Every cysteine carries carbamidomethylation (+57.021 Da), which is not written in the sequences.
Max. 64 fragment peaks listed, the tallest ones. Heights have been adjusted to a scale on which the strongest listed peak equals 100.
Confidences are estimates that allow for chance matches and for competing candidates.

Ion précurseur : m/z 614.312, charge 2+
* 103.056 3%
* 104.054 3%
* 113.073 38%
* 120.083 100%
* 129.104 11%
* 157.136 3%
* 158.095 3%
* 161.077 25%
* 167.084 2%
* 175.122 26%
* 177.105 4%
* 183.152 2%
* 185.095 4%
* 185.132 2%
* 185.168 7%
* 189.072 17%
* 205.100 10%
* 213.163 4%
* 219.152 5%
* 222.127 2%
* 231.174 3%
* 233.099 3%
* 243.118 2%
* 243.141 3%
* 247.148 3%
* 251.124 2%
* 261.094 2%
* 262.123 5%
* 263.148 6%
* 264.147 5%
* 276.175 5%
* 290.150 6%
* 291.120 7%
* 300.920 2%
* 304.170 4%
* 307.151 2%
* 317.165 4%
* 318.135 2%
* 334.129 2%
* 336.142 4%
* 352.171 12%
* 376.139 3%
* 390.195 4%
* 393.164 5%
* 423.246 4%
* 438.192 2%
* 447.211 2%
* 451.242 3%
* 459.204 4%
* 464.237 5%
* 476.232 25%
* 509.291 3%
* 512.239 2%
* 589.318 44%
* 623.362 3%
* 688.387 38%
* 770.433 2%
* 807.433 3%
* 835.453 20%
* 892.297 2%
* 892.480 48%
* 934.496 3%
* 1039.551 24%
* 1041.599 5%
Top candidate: GMFGFVIWDR, probability 0.99
PTMs: none | Molecular formula: C59H82N14O13S | Theoretical neutral mass: 1226.5906 Da | Backbone bonds with an ion: 8 of 9 | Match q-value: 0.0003 | Protein match: asparagine synthase (glutamine-hydrolyzing) (asnB, A0A1D2LRT6) | Position in protein: 123-132 | Protein's organism: Brochothrix thermosphacta
Fragment assignments:
104.05 → imm. M
120.08 → imm. F
158.10 → y1-NH3
161.08 → a2
175.12 → y1
177.11 → internal FG-CO
185.17 → internal VI-CO
189.07 → b2
205.10 → internal FG
213.16 → internal VI
219.15 → internal FV-CO
247.15 → internal FV
290.15 → y2
304.17 → internal GFV
318.14 → b3-H2O
336.14 → b3
352.17 → internal FGF
393.16 → b4
451.24 → internal FGFV
459.20 → y3-NH3
476.23 → y3
589.32 → y4
688.39 → y5
835.45 → y6
892.48 → y7
1039.55 → y8

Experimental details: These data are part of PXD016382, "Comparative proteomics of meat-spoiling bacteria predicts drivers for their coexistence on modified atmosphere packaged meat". The digestion used trypsin. The spectra come from Q Exactive HF-X, and fragmentation was by HCD.